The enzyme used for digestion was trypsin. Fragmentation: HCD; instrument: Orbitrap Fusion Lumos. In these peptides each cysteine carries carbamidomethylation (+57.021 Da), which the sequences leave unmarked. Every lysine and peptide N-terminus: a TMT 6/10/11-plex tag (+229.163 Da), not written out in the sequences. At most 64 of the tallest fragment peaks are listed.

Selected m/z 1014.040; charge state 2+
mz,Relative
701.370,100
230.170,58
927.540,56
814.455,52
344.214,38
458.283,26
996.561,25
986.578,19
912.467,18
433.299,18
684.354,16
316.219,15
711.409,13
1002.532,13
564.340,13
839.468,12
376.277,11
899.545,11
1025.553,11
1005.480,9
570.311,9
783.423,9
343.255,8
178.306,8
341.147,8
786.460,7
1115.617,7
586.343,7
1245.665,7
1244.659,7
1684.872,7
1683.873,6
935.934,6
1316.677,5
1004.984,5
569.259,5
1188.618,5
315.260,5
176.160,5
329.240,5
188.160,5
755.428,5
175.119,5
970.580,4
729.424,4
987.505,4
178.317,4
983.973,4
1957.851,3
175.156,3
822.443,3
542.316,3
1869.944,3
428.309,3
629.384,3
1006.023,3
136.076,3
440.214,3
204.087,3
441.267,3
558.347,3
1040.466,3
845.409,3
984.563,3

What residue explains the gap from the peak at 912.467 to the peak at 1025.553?
That is a gap of 113.086, so it matches leucine or isoleucine (L/I) (residue mass 113.084).

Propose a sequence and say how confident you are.
NPENVELYQFMGK, probability 0.99

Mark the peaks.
{"imm. Y": 136.076, "whole tag": 230.170, "a1": 316.219, "internal PEN": 341.147, "b1": 344.214, "y1": 376.277, "y2": 433.299, "internal PENV": 440.214, "b2": 441.267, "a3": 542.316, "y3": 564.340, "internal PENVE": 569.259, "b3": 570.311, "b4": 684.354, "y4": 711.409, "a5": 755.428, "b5": 783.423, "y5-NH3": 822.443, "y5": 839.468, "b6": 912.467, "y6": 1002.532, "b7": 1025.553, "y7": 1115.617, "b8": 1188.618, "y8": 1244.659, "y8 M+1": 1245.665, "b9": 1316.677, "y12": 1683.873, "y12 M+1": 1684.872}

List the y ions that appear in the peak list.
y1, y2, y3, y4, y5, y6, y7, y8 and y12.

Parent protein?
Methionine--tRNA ligase, cytoplasmic (At4g13780, Q9SVN5), residues 297 to 309; it is shared, with other genes numbering 4.

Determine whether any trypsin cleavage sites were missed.
No missed cleavages.